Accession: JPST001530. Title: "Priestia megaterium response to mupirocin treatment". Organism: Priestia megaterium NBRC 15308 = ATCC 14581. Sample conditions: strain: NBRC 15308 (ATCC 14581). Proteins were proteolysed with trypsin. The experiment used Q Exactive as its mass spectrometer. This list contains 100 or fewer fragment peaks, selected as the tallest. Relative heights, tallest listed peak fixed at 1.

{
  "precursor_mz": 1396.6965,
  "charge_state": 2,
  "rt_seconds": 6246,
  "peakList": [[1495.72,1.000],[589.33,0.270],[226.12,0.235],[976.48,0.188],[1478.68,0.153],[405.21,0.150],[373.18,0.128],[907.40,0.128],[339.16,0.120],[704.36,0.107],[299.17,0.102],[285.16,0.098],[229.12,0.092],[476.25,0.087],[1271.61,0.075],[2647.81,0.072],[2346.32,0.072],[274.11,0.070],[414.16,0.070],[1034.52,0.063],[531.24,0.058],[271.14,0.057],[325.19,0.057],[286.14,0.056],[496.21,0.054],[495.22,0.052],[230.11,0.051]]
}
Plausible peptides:
1) ASSGEVLNAVAQAVPQFFGGSADLAGSNK: 0.90
Modified residues: none | Backbone bonds with an ion: 7 of 28 | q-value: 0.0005 | Organism: Priestia megaterium | Residues the ladder does not order: A1-V6, L7-V14, P15-F18, G19-A22, G26-K29
Fragment ions:
226.12,int. PQ
229.12,int. EV
274.11,int. SGE
285.16,int. NAV
286.14,int. GEV
299.17,int. LNA
325.19,int. VPQ
405.21,y4
414.16,b5-H2O
476.25,y5
531.24,b6
589.33,y6
704.36,y7
976.48,y11
1478.68,y15-NH3
1495.72,y15